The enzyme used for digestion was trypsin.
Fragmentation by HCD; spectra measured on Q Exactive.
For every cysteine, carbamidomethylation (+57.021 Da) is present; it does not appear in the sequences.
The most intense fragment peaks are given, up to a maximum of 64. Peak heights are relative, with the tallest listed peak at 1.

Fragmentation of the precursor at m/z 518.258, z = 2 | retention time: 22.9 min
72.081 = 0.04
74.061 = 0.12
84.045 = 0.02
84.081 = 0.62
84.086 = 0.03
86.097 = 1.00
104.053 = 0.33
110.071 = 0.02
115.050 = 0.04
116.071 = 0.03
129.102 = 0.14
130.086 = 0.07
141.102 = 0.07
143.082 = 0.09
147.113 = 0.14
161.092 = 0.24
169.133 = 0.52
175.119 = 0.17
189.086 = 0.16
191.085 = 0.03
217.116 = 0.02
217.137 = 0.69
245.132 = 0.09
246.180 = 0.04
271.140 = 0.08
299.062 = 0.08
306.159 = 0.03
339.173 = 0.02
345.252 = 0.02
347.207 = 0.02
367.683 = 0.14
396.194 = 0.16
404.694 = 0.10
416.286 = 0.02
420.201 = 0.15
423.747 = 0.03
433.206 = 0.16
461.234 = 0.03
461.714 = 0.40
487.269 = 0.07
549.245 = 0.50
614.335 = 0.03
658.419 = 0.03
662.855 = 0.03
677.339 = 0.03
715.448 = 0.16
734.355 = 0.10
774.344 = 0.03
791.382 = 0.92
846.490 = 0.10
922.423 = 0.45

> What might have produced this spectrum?
IMK[+114.0429]ENMR
Chance of being right: 0.99

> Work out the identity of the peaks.
84.045 = Imm-E-H2O, 86.097 = Imm-L/I, 104.053 = Imm-M, 175.119 = y1, 217.137 = a2, 245.132 = b2, 306.159 = y2, 396.194 = y5^2, 420.201 = y3, 461.714 = y6^2, 487.269 = b3, 549.245 = y4, 791.382 = y5, 922.423 = y6

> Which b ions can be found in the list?
b2 and b3.